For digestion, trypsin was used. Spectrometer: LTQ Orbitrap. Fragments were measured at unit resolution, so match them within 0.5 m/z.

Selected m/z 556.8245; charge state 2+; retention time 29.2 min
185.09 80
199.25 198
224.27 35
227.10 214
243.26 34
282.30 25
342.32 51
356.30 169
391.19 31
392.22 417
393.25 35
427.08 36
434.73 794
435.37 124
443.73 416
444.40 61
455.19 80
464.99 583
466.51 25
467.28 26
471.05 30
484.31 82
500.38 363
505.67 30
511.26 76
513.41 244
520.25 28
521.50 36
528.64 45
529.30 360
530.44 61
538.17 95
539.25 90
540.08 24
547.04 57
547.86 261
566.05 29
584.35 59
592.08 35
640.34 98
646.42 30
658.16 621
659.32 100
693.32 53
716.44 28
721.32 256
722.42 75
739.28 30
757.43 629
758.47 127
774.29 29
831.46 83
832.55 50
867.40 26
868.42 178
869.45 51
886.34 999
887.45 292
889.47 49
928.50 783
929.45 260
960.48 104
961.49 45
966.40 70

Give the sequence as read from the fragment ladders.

The precursor ion at m/z 556.8245 carries charge 2+, so its neutral mass is 1111.634 Da.

y series read C-terminus first; origin at water plus a proton (19.018):
y(n) 224.27: +205.25 = a gap (residues unknown)
y(n) 392.22: +167.95 = a mass that would fit A + P
y(n) 529.30: +137.08 = H
y(n) 658.16: +128.86 = E
y(n) 757.43: +99.27 = V
y(n) 886.34: +128.91 = E
From the final y ion to the whole peptide (MH+): 226.30 = a mass that would fit E + P, or L/I + L/I

b series, reading in from the N-terminus, initial value a proton (1.007):
b2 227.10: +226.09 = a mass that would fit E + P, or L/I + L/I
b3 356.30: +129.20 = E
b4 455.19: +98.89 = V
b5 584.35: +129.16 = E
b6 721.32: +136.97 = H
b8 889.47: +168.15 = a mass that would fit A + P
b9 960.48: +71.01 = A
Step from the final b ion to the whole peptide (MH+ - H2O): 134.15 = a gap (residues unknown)

Combined: <gap 226.09>EVEH<gap 168.15>A<gap 134.15>. These steps give only the mass of each gap.

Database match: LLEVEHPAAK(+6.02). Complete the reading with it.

Gap 226.09 -> LL (226.168)
Gap 168.15 -> PA (168.090)
Gap 134.15 -> K(+6.02) (134.115)
Total: 1111.633 Da calculated, 1111.634 Da from the precursor.

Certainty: 0.99
Identified fragments: 199.25: a2 | 224.27: y2 | 227.10: b2 | 356.30: b3 | 392.22: y4 | 393.25: y4 isotope | 443.73: y8 2+ | 455.19: b4 | 500.38: y9 2+ | 511.26: y5-H2O | 529.30: y5 | 530.44: y5 isotope | 547.86: precursor-H2O 2+ | 584.35: b5 | 640.34: y6-H2O | 658.16: y6 | 659.32: y6 isotope | 693.32: a6 | 721.32: b6 | 722.42: b6 isotope | 757.43: y7 | 758.47: y7 isotope | 868.42: y8-H2O | 886.34: y8 | 887.45: y8 isotope | 889.47: b8 | 960.48: b9 | 961.49: b9 isotope